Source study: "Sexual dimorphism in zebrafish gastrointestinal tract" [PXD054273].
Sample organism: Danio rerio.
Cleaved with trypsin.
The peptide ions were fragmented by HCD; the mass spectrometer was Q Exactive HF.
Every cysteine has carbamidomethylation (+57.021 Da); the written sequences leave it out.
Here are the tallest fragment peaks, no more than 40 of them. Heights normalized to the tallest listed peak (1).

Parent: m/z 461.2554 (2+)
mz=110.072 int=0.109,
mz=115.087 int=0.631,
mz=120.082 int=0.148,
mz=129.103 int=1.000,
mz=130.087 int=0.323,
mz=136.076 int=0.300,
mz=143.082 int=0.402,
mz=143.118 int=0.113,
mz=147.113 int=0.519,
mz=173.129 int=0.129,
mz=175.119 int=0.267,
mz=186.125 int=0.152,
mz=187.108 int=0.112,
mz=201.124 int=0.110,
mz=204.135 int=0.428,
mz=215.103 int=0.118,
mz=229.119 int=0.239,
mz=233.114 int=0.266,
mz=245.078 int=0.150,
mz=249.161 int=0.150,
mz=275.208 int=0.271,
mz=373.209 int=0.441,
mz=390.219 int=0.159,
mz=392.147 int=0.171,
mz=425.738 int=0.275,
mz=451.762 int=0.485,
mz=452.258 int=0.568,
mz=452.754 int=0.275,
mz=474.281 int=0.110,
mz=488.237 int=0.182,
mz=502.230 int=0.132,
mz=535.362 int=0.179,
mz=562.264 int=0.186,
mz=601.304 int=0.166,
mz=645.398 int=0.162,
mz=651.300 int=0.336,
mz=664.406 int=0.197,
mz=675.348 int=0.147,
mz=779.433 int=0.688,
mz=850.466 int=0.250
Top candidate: AADEFIKK, probability 99%
Monoisotopic mass: 920.4967 Da | Mass error: -0.5 ppm | Backbone bonds with an ion: 6 of 7 | Precursor neutral mass: 920.496 Da
Peak labels: 115.087 is a2, 120.082 is imm. F, 129.103 is y1-H2O, 130.087 is y1-NH3, 143.082 is b2, 147.113 is y1, 245.078 is internal-DE, 275.208 is y2, 390.219 is y6^2, 392.147 is internal-DEF, 425.738 is y7^2, 535.362 is y4, 664.406 is y5, 779.433 is y6, 850.466 is y7